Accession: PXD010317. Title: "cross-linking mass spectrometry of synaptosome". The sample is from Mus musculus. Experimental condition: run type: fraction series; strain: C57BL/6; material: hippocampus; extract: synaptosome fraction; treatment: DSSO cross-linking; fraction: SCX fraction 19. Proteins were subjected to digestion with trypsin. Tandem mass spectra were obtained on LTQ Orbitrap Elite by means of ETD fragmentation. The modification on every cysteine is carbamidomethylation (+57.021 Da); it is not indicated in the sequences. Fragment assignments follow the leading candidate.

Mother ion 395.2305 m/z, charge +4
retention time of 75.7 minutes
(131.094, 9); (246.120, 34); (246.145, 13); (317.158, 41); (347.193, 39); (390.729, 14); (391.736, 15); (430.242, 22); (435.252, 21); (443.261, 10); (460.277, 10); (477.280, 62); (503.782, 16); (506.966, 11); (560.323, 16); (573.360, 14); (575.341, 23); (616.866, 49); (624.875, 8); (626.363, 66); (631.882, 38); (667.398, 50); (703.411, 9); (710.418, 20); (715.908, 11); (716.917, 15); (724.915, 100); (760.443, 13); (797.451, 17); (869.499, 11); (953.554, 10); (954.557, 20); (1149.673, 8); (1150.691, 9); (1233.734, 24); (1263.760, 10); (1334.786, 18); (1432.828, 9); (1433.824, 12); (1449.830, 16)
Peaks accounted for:
131.094	z1
246.120	z2
317.158	z3
430.242	z4
626.363	z6
391.736	z7++
869.499	z8
435.252	z8++
503.782	z9++
560.323	z10++
616.866	z11++
1432.828	z13
716.917	z13++
246.145	c2
347.193	c3
460.277	c4
573.360	c5
710.418	c6
797.451	c7
953.554	c8
477.280	c8++
1149.673	c10
575.341	c10++
631.882	c11++
667.398	c12++
724.915	c13++
1233.734	z11+H
1334.786	z12+H
1433.824	z13 isotope
Candidates, best first: {"EVTLIHSRVPLADK": "99%"}
PTMs: none | Matched intensity: 85% | Backbone bonds with an ion: 12 of 13 | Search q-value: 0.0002 | Source protein: Ferroptosis suppressor protein 1 (Aifm2, Q8BUE4) | Species: Mus musculus | Order not shown by the fragments: V9-P10